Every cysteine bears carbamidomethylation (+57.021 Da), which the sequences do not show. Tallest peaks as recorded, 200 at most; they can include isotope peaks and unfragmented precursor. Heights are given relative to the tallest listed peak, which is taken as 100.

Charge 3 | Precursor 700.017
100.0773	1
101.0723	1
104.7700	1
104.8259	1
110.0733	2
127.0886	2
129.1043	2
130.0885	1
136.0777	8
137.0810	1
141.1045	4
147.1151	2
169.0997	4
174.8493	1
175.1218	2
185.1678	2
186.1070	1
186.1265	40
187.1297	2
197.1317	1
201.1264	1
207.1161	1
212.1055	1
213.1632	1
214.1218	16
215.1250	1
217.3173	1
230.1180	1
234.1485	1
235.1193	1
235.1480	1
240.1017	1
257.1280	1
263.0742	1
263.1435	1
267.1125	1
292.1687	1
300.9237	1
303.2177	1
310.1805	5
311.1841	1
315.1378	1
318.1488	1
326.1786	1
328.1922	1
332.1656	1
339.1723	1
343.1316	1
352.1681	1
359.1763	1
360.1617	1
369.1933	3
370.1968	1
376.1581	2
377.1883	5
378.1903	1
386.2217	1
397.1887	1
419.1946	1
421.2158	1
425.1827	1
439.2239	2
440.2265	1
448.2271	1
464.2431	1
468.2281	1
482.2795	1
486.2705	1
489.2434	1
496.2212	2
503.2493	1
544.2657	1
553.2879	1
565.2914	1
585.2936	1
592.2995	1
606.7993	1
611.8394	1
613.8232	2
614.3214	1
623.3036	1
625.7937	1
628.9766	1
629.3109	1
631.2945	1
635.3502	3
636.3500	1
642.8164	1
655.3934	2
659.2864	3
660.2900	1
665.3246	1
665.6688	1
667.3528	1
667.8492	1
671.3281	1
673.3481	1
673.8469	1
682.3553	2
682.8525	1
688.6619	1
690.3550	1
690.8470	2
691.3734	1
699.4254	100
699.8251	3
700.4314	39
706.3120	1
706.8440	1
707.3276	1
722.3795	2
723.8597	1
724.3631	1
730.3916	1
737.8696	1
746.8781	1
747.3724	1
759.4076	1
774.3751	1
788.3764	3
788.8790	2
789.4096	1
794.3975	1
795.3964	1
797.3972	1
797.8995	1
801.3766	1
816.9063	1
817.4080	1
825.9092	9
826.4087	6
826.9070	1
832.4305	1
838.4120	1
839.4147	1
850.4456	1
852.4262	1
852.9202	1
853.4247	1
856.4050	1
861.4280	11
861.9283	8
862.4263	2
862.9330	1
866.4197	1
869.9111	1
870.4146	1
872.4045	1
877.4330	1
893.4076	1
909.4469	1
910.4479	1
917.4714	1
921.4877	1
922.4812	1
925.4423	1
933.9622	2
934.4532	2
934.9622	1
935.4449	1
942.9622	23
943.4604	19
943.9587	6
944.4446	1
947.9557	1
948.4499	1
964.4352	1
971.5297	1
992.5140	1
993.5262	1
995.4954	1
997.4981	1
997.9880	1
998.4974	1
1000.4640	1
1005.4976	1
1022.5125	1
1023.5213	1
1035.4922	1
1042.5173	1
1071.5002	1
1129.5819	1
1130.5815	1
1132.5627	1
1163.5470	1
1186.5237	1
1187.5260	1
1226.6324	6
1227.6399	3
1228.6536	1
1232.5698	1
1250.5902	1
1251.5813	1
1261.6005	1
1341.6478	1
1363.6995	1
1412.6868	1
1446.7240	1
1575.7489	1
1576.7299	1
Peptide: NVYAGTEHPHAAQSPVEYK
Confidence: 99%
Modified residues: none
Calculated monoisotopic mass: 2096.9916 Da
Cleavages seen: 16 of 18
Protein's organism: Brochothrix thermosphacta
Precursor neutral mass: 2097.029 Da
Peptide ends: one end was not made by the enzyme
Peak labels:
101.0723  Imm-Q
110.0733  Imm-H
129.1043  y1-H2O+
130.0885  y1-NH3+
136.0777  Imm-Y
137.0810  Imm-Y isotope
147.1151  y1+
186.1265  a2+
187.1297  a2+ isotope
197.1317  internal PV
212.1055  internal AGT-H2O
214.1218  b2+
215.1250  b2+ isotope
230.1180  internal AGT
235.1480  internal VY-CO
263.1435  internal VY
267.1125  internal EH
292.1687  y2-H2O+
310.1805  y2+
311.1841  y2+ isotope
326.1786  internal PVE
359.1763  b3-H2O+
360.1617  b3-NH3+
377.1883  b3+
378.1903  b3+ isotope
421.2158  y3-H2O+
425.1827  internal GTEH
439.2239  y3+
440.2265  y3+ isotope
448.2271  b4+
489.2434  internal PVEY
565.2914  y10++
613.8232  y11++
614.3214  y11++ isotope
628.9766  y17+++
629.3109  y17+++ isotope
635.3502  y5+
636.3500  y5+ isotope
673.3481  y12-H2O++
673.8469  y12-H2O++ isotope
682.3553  y12++
682.8525  y12++ isotope
722.3795  y6+
737.8696  y13-H2O++
746.8781  y13++
797.3972  y14++
797.8995  y14++ isotope
816.9063  y15-H2O++
817.4080  y15-H2O++ isotope
825.9092  y15++
826.4087  y15++ isotope
826.9070  y15++ 2nd isotope
832.4305  y7-H2O+
850.4456  y7+
852.4262  y16-H2O++
852.9202  y16-H2O++ isotope
853.4247  y16-H2O++ 2nd isotope
861.4280  y16++
861.9283  y16++ isotope
862.4263  y16++ 2nd isotope
862.9330  y16++ 3rd isotope
872.4045  b8+
921.4877  y8+
933.9622  y17-H2O++
942.9622  y17++
943.4604  y17++ isotope
943.9587  y17++ 2nd isotope
992.5140  y9+
993.5262  y9+ isotope
1129.5819  y10+
1130.5815  y10+ isotope
1226.6324  y11+
1227.6399  y11+ isotope
1228.6536  y11+ 2nd isotope
1363.6995  y12+

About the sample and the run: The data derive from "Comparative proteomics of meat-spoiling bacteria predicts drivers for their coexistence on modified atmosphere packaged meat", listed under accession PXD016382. Recorded for this sample: material: bacterial cells; medium: meat simulation medium; time: exponential growth phase. The digest was prepared with trypsin. Spectra were acquired by HCD fragmentation; the instrument was Q Exactive HF-X.